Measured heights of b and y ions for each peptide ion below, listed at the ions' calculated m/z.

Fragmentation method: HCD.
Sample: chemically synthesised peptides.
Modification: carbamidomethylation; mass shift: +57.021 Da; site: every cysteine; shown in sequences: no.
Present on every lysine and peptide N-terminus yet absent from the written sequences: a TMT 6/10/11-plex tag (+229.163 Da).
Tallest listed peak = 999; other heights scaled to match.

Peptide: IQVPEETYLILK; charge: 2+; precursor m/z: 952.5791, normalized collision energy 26
'343.254': 310 <b1+>
'376.276': 290 <y1+>
'471.313': 360 <b2+>
'489.360': 250 <y2+>
'570.381': 999 <b3+>
'602.444': 130 <y3+>
'667.892': 30 <y9++>
'715.528': 60 <y4+>
'796.477': 50 <b5+>
'878.591': 50 <y5+>
'925.519': 80 <b6+>
'979.639': 90 <y6+>
'1026.567': 40 <b7+>
'1302.714': 100 <b9+>
'1334.777': 899 <y9+>
'1415.798': 150 <b10+>
'1433.845': 130 <y10+>
'1528.882': 130 <b11+>
'1561.904': 170 <y11+>

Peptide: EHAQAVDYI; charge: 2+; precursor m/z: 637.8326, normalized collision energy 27
'295.165': 90 <y2+>
'348.187': 120 <b4++>
'383.706': 350 <b5++>
'410.192': 20 <y3+>
'433.240': 150 <b6++>
'490.754': 999 <b7++>
'496.272': 30 <b2+>
'567.309': 30 <b3+>
'572.285': 160 <b8++>
'695.367': 50 <b4+>
'766.405': 60 <b5+>
'865.473': 70 <b6+>
'980.500': 80 <b7+>

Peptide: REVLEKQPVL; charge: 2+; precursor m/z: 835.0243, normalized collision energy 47
'231.170': 270 <y2+>
'328.223': 120 <y3+>
'386.271': 579 <b1+>
'515.314': 340 <b2+>
'607.387': 490 <b6++>
'614.382': 170 <b3+>
'671.416': 280 <b7++>
'727.466': 220 <b4+>
'856.509': 999 <b5+>
'1055.666': 110 <y7+>

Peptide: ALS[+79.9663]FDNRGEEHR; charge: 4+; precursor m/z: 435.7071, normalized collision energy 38
'156.593': 80 <y2++>
'175.119': 559 <y1+>
'299.814': 80 <y7+++>
'301.207': 999 <b1+>
'312.178': 440 <y2+>
'338.157': 10 <y8+++>
'392.196': 40 <y6++>
'414.291': 500 <b2+>
'441.220': 130 <y3+>
'449.218': 749 <y7++>
'506.731': 669 <y8++>
'570.263': 20 <y4+>
'580.266': 30 <y9++>
'627.284': 120 <y5+>

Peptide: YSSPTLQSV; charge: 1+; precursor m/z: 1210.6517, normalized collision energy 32
'205.118': 20 <y2+>
'333.177': 60 <y3+>
'393.234': 480 <b1+>
'446.261': 40 <y4+>
'480.266': 519 <b2+>
'567.298': 999 <b3+>
'644.361': 190 <y6+>
'664.350': 30 <b4+>
'731.393': 40 <y7+>
'765.398': 669 <b5+>
'878.482': 659 <b6+>
'1006.541': 629 <b7+>
'1093.573': 180 <b8+>